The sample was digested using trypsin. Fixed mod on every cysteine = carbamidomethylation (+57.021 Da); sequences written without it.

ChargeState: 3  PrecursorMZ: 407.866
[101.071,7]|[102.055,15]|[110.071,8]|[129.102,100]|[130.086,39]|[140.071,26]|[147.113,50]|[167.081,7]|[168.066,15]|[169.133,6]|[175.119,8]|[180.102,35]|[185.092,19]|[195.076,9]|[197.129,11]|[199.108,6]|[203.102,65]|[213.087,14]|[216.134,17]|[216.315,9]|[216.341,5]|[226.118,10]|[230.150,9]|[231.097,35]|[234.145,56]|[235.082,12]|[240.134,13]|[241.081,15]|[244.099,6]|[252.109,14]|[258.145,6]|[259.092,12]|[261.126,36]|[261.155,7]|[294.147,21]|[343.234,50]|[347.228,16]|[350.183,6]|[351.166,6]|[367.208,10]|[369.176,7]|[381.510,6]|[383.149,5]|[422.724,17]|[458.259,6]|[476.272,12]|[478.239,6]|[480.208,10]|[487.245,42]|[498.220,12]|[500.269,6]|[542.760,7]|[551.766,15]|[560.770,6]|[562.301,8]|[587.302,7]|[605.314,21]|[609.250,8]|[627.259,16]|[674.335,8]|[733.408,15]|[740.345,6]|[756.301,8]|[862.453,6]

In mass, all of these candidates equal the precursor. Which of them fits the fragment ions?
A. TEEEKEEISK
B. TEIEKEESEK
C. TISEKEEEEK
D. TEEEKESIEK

The answer is TEEEKEEISK, option A. Tally of matched b and y ions: 10 for A, 3 for B, 3 for C and 8 for D.

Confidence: confident, 99%
Annotation: immonium E (102.055) | y1-H2O+ (129.102) | y1-NH3+ (130.086) | y1+ (147.113) | a2+ (203.102) | b2-H2O+ (213.087) | y2-H2O+ (216.134) | internal EK-CO (230.150) | b2+ (231.097) | y2+ (234.145) | internal EK-H2O (240.134) | internal EE-H2O (241.081) | internal EK (258.145) | internal EE (259.092) | y3+ (347.228) | y6++ (367.208) | y7-H2O++ (422.724) | y4-H2O+ (458.259) | y4+ (476.272) | y8-H2O++ (487.245) | internal KEEI (500.269) | y9-H2O++ (551.766) | y9++ (560.770) | y5-H2O+ (587.302) | y5+ (605.314) | y6+ (733.408) | y7+ (862.453)